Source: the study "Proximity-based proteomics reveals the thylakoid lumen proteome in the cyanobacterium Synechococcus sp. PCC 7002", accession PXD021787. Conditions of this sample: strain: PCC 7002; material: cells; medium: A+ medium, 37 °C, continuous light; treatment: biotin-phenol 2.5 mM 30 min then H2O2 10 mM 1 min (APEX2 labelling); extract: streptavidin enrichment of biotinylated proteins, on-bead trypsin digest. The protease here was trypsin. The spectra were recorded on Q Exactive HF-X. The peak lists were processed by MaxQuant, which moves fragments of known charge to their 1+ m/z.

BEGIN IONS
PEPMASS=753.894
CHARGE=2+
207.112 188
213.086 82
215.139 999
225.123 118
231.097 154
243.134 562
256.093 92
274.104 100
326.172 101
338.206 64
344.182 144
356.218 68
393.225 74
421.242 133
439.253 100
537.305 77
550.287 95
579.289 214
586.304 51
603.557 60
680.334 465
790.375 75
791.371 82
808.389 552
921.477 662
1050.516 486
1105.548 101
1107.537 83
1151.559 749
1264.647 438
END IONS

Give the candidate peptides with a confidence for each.
EILTEIQTGEFAR [firm, 99%]

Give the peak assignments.
213.086 = int. TE-H2O, 215.139 = a2, 225.123 = b2-H2O, 231.097 = int. TE, 243.134 = b2, 326.172 = int. LTE-H2O, 338.206 = b3-H2O, 344.182 = int. LTE, 356.218 = b3, 393.225 = y3, 439.253 = b4-H2O, 579.289 = y5, 586.304 = b5, 680.334 = y6, 790.375 = y7-H2O, 791.371 = y7-NH3, 808.389 = y7, 921.477 = y8, 1050.516 = y9, 1151.559 = y10, 1264.647 = y11

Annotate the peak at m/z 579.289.
m/z 579.289, ion y5, the last 5 residues (GEFAR), charge 1+.